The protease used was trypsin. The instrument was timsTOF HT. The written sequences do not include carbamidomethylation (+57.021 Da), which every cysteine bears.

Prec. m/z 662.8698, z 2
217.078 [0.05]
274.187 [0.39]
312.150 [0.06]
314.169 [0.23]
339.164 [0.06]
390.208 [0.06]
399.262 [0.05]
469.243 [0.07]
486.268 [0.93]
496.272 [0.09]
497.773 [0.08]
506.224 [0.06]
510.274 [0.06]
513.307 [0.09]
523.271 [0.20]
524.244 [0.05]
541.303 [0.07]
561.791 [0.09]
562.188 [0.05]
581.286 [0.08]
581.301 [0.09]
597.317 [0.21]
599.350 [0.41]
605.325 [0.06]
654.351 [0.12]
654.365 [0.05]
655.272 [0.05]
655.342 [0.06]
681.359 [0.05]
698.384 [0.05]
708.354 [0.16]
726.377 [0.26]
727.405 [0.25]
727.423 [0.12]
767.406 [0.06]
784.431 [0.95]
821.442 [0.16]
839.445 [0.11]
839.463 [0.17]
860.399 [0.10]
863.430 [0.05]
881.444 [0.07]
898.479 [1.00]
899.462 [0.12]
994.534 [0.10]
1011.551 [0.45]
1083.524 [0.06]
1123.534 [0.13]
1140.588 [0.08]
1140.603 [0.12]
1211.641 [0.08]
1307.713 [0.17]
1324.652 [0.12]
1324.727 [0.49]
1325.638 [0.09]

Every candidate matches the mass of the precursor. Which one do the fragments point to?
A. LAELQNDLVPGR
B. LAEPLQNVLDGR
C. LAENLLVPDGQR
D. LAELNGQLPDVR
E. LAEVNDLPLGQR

Which one? D, LAELNGQLPDVR.

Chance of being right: 99%
Peak labels: 898.479 y8, 784.431 y7, 486.268 y4, 1324.727 prec, 1011.551 y9, 599.350 y5, 274.187 y2, 726.377 b7, 727.405 y6, 314.169 b3, 597.317 y11-H2O 2+, 839.463 b8, 821.442 b8-H2O, 654.351 prec-NH3 2+, 1140.603 y10, 994.534 y9-NH3, 561.791 y10-H2O 2+, 1211.641 y11, 581.286 b6-NH3, 497.773 y9-NH3 2+, 469.243 y4-NH3, 881.444 y8-NH3, 541.303 b5, 767.406 y7-NH3, 698.384 a7